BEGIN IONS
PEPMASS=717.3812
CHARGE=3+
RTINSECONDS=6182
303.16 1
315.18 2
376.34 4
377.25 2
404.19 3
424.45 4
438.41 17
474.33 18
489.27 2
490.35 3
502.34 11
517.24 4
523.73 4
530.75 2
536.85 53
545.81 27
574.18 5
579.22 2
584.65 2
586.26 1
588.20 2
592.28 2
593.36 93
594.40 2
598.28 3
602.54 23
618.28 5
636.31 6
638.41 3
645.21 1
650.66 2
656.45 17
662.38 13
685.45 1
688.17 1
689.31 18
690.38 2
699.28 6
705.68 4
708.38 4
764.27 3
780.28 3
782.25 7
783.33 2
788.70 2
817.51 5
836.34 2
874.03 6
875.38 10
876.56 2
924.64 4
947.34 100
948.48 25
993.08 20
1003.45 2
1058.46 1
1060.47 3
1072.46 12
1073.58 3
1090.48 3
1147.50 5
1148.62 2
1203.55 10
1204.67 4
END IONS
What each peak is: 404.19 is y(3) | 517.24 is y(4) | 947.34 is y(8) | 474.33 is y(8)(2+) | 1060.47 is y(9) | 1147.50 is y(10) | 638.41 is y(11)(2+) | 490.35 is b(2) | 618.28 is b(3) | 689.31 is b(4) | 875.38 is b(5) | 438.41 is b(5)(2+) | 1003.45 is b(6) | 502.34 is b(6)(2+) | 1090.48 is b(7) | 545.81 is b(7)(2+) | 1203.55 is b(8) | 602.54 is b(8)(2+) | 817.51 is b(12)(2+) | 874.03 is b(13)(2+) | 924.64 is b(14)(2+) | 993.08 is b(15)(2+) | 1072.46 is b(7)-18 | 536.85 is b(7)-18(2+) | 593.36 is b(8)-18(2+) | 690.38 is b(4) M+1 | 876.56 is b(5) M+1 | 948.48 is y(8) M+1 | 1073.58 is b(7)-18 M+1 | 1148.62 is y(10) M+1 | 1204.67 is b(8) M+1
Candidate peptides:
1. (+229.16)-FIQAWQSLPEFGITHF 99%
Theoretical neutral mass: 2149.1200 Da
Bond coverage: 11 of 15
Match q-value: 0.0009
Termini: one end was not made by the enzyme
Stretches of unproven order: F1-I2, P9-G12

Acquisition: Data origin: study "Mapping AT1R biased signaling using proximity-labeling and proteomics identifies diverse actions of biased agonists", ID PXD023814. The specimen is from Homo sapiens. Peptides were generated by digestion with trypsin. How were the ions fragmented? By CID. Expect fragment mass errors of up to 0.5 m/z.